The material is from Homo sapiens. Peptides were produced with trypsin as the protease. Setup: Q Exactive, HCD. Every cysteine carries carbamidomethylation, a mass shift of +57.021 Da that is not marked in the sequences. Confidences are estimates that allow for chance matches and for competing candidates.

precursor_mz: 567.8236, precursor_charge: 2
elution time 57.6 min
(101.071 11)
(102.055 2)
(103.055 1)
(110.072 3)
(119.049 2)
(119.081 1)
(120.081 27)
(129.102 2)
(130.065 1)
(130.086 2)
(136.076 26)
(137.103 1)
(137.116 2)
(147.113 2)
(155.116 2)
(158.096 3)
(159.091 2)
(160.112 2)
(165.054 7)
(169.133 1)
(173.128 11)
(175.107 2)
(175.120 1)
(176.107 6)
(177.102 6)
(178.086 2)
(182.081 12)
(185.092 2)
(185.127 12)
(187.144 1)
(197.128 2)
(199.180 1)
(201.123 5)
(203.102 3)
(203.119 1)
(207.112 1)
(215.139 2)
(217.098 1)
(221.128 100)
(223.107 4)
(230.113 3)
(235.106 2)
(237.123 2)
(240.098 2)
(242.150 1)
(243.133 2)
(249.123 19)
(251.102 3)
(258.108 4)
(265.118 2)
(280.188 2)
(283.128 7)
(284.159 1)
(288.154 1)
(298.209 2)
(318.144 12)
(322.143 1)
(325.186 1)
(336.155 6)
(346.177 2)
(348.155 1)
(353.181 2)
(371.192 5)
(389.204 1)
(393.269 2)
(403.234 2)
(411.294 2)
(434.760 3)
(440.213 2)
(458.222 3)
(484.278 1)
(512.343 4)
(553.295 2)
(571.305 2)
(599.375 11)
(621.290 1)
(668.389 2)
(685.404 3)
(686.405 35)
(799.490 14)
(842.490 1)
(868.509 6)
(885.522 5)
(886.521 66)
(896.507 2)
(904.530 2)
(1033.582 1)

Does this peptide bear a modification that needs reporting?
Modified: yes (a heavy SILAC label on R10).

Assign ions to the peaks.
185.127 y1 +R[Label:13C(6)15N(4)] | 298.209 y2 +L | 411.294 y3 +L | 512.343 y4 +T | 599.375 y5 +S | 686.405 y6 +S | 799.490 y7 +L | 886.521 y8 +S | 1033.582 y9 +F | 249.123 b2 +TF | 336.155 b3 +S | 668.389 y6-H2O | 868.509 y8-H2O | 434.760 y8-H2O^2+ | 318.144 b3-H2O | 221.128 a2 | 173.128 internal SL-CO | 187.144 internal TL-CO | 197.128 internal TL-H2O | 201.123 internal SL | 207.112 internal FS-CO | 215.139 internal TL | 217.098 internal FS-H2O | 235.106 internal FS | 288.154 internal SLS | 389.204 internal LSST | 120.081 imm. F

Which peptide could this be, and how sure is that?
#1 TFSLSSTLLR[Label:13C(6)15N(4)] | 99%

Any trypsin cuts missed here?
Zero.